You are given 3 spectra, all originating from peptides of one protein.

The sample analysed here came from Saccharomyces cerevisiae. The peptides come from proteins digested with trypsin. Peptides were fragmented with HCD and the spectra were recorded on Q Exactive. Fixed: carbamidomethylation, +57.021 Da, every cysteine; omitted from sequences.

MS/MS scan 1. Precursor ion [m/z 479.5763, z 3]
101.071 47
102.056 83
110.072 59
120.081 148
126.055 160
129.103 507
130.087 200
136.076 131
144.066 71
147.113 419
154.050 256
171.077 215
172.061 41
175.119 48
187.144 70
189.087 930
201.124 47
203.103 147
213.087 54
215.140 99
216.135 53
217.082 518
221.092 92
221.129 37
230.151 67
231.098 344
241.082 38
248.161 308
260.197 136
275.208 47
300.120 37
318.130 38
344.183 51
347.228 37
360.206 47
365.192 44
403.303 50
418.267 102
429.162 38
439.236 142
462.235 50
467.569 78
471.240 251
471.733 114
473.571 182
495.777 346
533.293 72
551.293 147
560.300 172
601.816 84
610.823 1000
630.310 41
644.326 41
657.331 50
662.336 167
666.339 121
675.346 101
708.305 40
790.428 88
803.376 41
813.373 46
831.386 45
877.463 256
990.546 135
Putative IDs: {"SETELSKEDAVTK": "confident"}
Fragment assignments: 147.11 y_1; 248.16 y_2; 347.23 y_3; 418.27 y_4; 533.29 y_5; 662.34 y_6; 790.43 y_7; 877.46 y_8; 439.24 y_8++; 990.55 y_9; 495.78 y_9++; 560.30 y_10++; 610.82 y_11++; 675.35 y_12++; 217.08 b_2; 318.13 b_3; 129.10 y_1-H2O; 130.09 y_1-NH3; 230.15 y_2-H2O; 201.12 y_4-NH3++; 644.33 y_6-H2O; 551.29 y_10-H2O++; 601.82 y_11-H2O++; 666.34 y_12-H2O++; 300.12 b_3-H2O; 429.16 b_4-H2O; 189.09 a_2; 473.57 parent-H2O+++; 203.10 int. ET-CO; 213.09 int. ET-H2O; 216.14 int. SK; 231.10 int. ET; 344.18 int. TEL; 102.06 E immonium

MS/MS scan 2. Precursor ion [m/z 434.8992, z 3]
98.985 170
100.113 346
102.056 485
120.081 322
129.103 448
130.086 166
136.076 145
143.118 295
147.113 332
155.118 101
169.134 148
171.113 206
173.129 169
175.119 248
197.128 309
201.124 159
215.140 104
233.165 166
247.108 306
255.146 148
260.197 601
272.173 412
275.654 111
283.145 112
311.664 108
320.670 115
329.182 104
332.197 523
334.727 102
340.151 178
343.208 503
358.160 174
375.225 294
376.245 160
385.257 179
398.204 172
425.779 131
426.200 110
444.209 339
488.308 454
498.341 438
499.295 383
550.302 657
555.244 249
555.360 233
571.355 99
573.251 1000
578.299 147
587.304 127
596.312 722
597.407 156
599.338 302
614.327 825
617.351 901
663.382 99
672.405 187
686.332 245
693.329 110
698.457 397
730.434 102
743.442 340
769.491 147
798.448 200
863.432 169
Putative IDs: {"KAEDEIEIDLK": "confident"}
Fragment assignments: 147.11 y_1; 260.20 y_2; 375.23 y_3; 488.31 y_4; 617.35 y_5; 730.43 y_6; 329.18 b_3; 444.21 b_4; 573.25 b_5; 686.33 b_6; 129.10 y_1-H2O; 130.09 y_1-NH3; 599.34 y_5-H2O; 426.20 b_4-H2O; 555.24 b_5-H2O; 340.15 int. DEI-H2O; 358.16 int. DEI; 102.06 E immonium

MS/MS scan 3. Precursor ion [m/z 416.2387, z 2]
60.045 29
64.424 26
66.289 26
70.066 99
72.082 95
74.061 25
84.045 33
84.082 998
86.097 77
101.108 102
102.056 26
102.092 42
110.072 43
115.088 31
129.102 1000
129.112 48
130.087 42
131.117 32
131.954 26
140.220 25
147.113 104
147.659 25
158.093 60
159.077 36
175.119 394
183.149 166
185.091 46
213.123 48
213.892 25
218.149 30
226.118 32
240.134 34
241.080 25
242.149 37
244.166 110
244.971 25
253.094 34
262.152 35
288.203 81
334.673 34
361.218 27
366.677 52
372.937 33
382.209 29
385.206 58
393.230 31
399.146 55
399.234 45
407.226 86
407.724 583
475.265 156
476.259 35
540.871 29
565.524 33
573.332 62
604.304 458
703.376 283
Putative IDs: {"KVENVSR": "confident"}
Fragment assignments: 175.12 y_1; 262.15 y_2; 361.22 y_3; 475.27 y_4; 604.30 y_5; 703.38 y_6; 158.09 y_1-NH3; 101.11 a_1; 407.72 parent-NH3++; 60.05 S immonium; 72.08 V immonium; 84.05 E-H2O immonium; 84.08 K-NH3 immonium; 102.06 E immonium; 129.11 R immonium

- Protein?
  Nucleolar protein 13 (NOP13, P53883).

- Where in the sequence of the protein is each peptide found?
  SETELSKEDAVTK (2-14), KAEDEIEIDLK (33-43), KVENVSR (326-332).

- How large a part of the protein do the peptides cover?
  The sequence coverage is 31 of 403 residues, equal to 8%.